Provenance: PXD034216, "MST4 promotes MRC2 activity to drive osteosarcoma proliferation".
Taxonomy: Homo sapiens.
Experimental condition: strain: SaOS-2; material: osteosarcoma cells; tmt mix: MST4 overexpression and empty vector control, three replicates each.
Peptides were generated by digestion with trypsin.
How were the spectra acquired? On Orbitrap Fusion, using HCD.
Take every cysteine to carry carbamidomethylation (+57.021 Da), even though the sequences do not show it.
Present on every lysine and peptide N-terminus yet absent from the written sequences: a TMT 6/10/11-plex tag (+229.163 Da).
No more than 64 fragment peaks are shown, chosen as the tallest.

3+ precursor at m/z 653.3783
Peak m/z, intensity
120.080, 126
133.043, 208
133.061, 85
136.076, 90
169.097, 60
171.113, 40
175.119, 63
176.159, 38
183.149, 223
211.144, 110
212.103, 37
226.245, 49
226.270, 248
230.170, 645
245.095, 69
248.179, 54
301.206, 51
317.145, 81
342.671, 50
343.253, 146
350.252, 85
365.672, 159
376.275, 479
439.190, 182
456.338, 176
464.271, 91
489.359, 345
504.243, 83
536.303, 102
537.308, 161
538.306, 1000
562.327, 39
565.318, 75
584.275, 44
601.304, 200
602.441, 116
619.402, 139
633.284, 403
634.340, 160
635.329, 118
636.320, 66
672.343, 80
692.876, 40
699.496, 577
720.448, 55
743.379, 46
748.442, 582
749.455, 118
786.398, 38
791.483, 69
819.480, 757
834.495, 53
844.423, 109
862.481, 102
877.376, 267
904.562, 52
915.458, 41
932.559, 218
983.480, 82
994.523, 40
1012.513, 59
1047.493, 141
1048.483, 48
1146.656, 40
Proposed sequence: NCEPM(+15.99)IGLVPILK
Reliability: confident
Monoisotopic mass: 1957.1146 Da
Share of listed intensity explained: 33%
Bond coverage: 8 of 12
Stretches of unproven order: N1-C2, P4-M5, I6-G7, L8-V9
Fragment matches: whole tag 230.170, y4 699.496, y1 376.275, b3 633.284, y2 489.359, b5 877.376, immonium C(cam) 133.043, b7 1047.493, y3 602.441, y4²⁺ 350.252, b2 504.243, b7-CH4SO 983.480